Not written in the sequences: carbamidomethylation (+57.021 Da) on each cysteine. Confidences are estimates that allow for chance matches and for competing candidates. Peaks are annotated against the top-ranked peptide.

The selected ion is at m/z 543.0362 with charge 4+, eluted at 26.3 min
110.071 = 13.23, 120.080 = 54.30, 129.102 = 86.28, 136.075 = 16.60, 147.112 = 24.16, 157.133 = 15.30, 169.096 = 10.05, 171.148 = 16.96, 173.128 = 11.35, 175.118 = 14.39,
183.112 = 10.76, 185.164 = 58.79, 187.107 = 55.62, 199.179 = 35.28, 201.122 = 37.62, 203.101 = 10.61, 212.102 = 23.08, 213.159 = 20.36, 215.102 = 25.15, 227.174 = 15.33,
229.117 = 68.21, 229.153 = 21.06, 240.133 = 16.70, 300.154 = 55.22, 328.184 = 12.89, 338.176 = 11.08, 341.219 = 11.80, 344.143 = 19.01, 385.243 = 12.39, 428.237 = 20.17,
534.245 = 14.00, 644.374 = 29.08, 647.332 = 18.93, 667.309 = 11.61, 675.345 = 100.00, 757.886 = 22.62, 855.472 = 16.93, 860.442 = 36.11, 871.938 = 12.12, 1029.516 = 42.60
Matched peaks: 147.112 -> y1 +K; 1029.516 -> y9; 757.886 -> y13++; 871.938 -> y15++ +EV; 213.159 -> b2 +VI; 328.184 -> b3 +D; 129.102 -> y1-H2O; 185.164 -> a2
Likeliest peptide: VIDVEVVEEKPAEEAEQKK
Estimated confidence: good, 90%
Alternative assignments: none
Modified residues: none
Elemental formula: C94H157N23O35
Precursor error: -2.6 ppm
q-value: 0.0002

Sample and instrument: Conditions of this sample: organism: human gut metagenome; material: feces (ex vivo cultured gut microbiota). Protein cleavage by trypsin. Mass spectrometer: Orbitrap Exploris 480. Fragmentation method: HCD.